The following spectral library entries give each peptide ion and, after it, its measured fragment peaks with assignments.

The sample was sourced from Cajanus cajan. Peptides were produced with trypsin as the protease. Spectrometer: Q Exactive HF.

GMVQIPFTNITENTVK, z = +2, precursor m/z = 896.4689
136.076 26
161.074 13 a2
189.069 28 b2
197.129 6
204.134 8
214.155 11
217.134 5
226.083 4
228.134 47
233.092 8
242.150 6
243.116 9
244.093 8
245.129 5
257.132 7
261.087 8
266.150 5
278.113 32
285.156 5
288.137 26 b3
299.171 5
300.171 5
302.154 6
302.579 5
305.164 10
315.166 10 int NTV
316.129 5
333.176 9
337.186 21
346.176 5 int PFT
373.226 7
390.129 7
401.222 5
407.156 25
413.184 7
416.196 18 b4
429.214 5
432.245 11
460.218 11 int PFTN
461.272 8 y4
475.219 5
484.258 9
511.268 4 b5-H2O
529.280 7 b5
545.309 5
561.288 13
573.304 11 int PFTNI
590.315 6 y5
691.362 18 y6
747.367 16
860.451 17
918.486 5 y8
1000.472 6
1019.540 10 y9
1030.558 10
1144.599 10
1166.604 6 y10
1245.641 7 y11-H2O
1246.640 11 y11-NH3
1263.657 100 y11
1273.642 14
1376.743 6 y12
1377.744 7 y12 M+1
1386.727 8
Estimated confidence: 99%

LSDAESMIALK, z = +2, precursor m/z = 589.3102
130.086 18 y1-NH3
136.076 89
144.081 18
147.113 37 y1
155.118 10
157.061 6
157.134 10
173.128 67 a2
175.119 14
183.113 9 b2-H2O
185.129 15
187.072 6
199.180 19
201.087 14
201.123 32 b2
203.066 5
207.113 83
223.028 39
227.175 5
233.165 13
235.095 5
235.108 100
244.166 11
246.181 21
260.197 18 y2
272.124 9
298.139 19 b3-H2O
302.578 11
303.170 6
316.150 24 b3
331.233 40 y3
332.163 10 int SMI
348.191 27
355.160 5
383.156 10
385.135 14
402.271 33
403.146 11 int SDAE
403.201 11 int SMIA
444.318 21 y4
516.174 13
517.298 44
532.245 13
534.187 6
575.359 12 y5
603.206 9
621.218 11
621.311 17
628.330 10
646.341 19
647.272 10
662.389 41 y6
717.377 78
718.307 15
734.395 5
791.434 31 y7
830.462 44
850.444 5
862.469 31 y8
943.547 26
977.496 44 y9
978.468 18
1046.522 6 y10-H2O
1064.528 52 y10
Estimated confidence: 99%

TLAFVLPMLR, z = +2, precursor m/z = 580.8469
175.119 11 y1
187.144 100 a2
191.118 9
215.139 44 b2
286.176 12 b3
499.271 12 y4-NH3
516.297 39 y4
629.380 38 y5
728.447 51 y6
875.517 43 y7
946.554 73 y8
Estimated confidence: 99%

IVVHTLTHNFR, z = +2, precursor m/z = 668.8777
158.093 3 y1-NH3
166.061 5
169.134 9
175.119 15 y1
178.134 4
185.165 33 a2
195.088 3
209.140 5 int VH-CO
213.160 33 b2
220.108 4
221.104 2 int HT-H2O
222.442 13
222.456 26
237.135 25 int VH
239.114 17 int HT
262.151 3
268.129 2
320.173 3
336.203 4 int VVH
412.220 3
417.220 3
436.231 4 y3
449.286 2 b4
504.262 40 y8-H2O 2+
513.268 25 y8 2+
532.326 3 b5-H2O
553.799 14 y9-H2O 2+
556.262 4 y4-NH3
558.324 9
559.328 13
562.801 10 y9 2+
567.289 3
573.290 12 y4
644.349 3
659.875 4 prec-H2O 2+
674.338 27 y5
787.422 54 y6
791.416 12
822.362 3
822.459 3
870.459 11 y7-H2O
871.442 8 y7-NH3
888.468 100 y7
892.462 9
898.452 10
945.488 5
979.492 14
1007.514 11 y8-H2O
1025.528 52 y8
1076.548 47
1124.596 28 y9
1336.306 2
Estimated confidence: 99%